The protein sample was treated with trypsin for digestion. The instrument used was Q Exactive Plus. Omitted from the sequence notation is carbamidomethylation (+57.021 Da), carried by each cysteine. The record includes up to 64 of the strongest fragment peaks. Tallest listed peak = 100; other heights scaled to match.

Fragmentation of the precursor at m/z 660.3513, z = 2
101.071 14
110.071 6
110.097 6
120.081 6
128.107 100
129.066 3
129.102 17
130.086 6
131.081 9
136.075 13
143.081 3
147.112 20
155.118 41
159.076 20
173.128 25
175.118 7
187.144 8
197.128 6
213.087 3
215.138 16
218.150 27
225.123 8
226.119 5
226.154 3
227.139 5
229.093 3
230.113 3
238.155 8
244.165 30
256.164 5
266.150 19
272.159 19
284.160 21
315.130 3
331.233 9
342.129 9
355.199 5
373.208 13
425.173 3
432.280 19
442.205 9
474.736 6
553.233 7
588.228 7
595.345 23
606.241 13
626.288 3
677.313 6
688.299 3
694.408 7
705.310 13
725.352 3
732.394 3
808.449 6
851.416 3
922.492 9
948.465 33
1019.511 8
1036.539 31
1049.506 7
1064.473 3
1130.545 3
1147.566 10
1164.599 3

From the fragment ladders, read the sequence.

The precursor at m/z 660.3513, charge 2+, has a neutral mass of 1318.688 Da.

Series: y; read from: C-terminus; start: water plus a proton (19.018):
y1 147.112: +128.094 = K
y2 218.150: +71.038 = A
y3 331.233: +113.083 = L/I
y4 432.280: +101.047 = T
y5 595.345: +163.065 = Y
y6 694.408: +99.063 = V
y7 808.449: +114.041 = N
y8 922.492: +114.043 = N
y9 1036.539: +114.047 = N
y10 1164.599: +128.060 = Q
Last y ion to whole peptide (MH+): 155.10 = L/I with the terminal +42.01

b series, read from the N-terminus, beginning at a proton (1.007):
b(n) 284.160: +283.153 = an unread stretch
b(n) 626.288: +342.128 = an unread stretch
b(n) 725.352: +99.064 = V

matched_peptide = (+42.01)-LQNNNVYTIAK; calculated_mass = 1318.688 Da. Note that the steps do not separate L from I.

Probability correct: 90%
Ions assigned:
a1	128.107
y9	1036.539
y2	218.150
y5	595.345
b2	284.160
y1	147.112
y4	432.280
b2-18	266.150
y1-18	129.102
internal TI	215.138
immonium Q	101.071
immonium Y	136.075
y10-17	1147.566
y3	331.233
y8	922.492
internal NNNV	442.205
y9-17	1019.511
internal TI-28	187.144
y6	694.408
y7	808.449
internal TI-18	197.128
y1-17	130.086
a2	256.164
b5	626.288
b6	725.352
y10	1164.599
internal NN	229.093